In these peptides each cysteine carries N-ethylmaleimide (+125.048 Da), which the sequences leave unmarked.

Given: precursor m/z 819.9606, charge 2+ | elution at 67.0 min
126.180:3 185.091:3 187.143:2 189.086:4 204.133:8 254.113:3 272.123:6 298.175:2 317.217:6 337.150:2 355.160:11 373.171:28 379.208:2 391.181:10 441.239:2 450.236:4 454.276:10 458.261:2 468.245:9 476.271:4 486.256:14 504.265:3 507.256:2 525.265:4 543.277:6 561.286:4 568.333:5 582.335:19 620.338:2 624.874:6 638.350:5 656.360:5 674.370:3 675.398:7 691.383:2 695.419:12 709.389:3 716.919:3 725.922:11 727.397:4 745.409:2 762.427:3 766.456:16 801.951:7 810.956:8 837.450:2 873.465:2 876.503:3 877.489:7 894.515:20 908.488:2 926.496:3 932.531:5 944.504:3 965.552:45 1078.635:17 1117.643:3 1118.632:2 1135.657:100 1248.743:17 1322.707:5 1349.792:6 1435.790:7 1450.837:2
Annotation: y2 (204.133), y3 (317.217), y4 (454.276), y6 (582.335), y7 (695.419), y8 (766.456), y9 (894.515), y10 (965.552), y11 (1078.635), y12 (1135.657), y12++ (568.333), y13 (1248.743), y13++ (624.874), y14 (1349.792), y14++ (675.398), y15 (1450.837), y15++ (725.922), b2 (189.086), b4 (391.181), b5 (504.265), b6 (561.286), b7 (674.370), b8 (745.409), b9 (873.465), b10 (944.504), b14 (1322.707), b15 (1435.790), y9-NH3 (877.489), y12-NH3 (1118.632), y15-H2O++ (716.919), b3-H2O (272.123), b4-H2O (373.171), b5-H2O (486.256), b6-H2O (543.277), b7-H2O (656.360), b8-H2O (727.397), b10-H2O (926.496), b15-H2O++ (709.389), a5 (476.271), prec-H2O++ (810.956), LGAH internal (379.208)
Assignment: STTTIGLAQALGAHLGK
How sure: 99%
PTMs: none | Theoretical neutral mass: 1637.9101 Da | Error: -2.1 ppm | Backbone bonds with an ion: 13 of 16 | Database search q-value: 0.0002

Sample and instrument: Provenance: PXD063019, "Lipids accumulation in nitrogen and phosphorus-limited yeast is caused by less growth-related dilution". Species listed for the study: Yarrowia lipolytica and Rhodotorula toruloides. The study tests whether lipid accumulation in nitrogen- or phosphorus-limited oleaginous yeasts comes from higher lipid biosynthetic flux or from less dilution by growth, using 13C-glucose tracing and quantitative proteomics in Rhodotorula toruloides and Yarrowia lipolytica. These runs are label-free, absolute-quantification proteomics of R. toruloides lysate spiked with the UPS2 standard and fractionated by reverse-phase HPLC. The sample: strain: IFO0880; material: cells; method: label-free data-dependent acquisition, Orbitrap Fusion Lumos. Digest: trypsin. How were the ions fragmented? By HCD.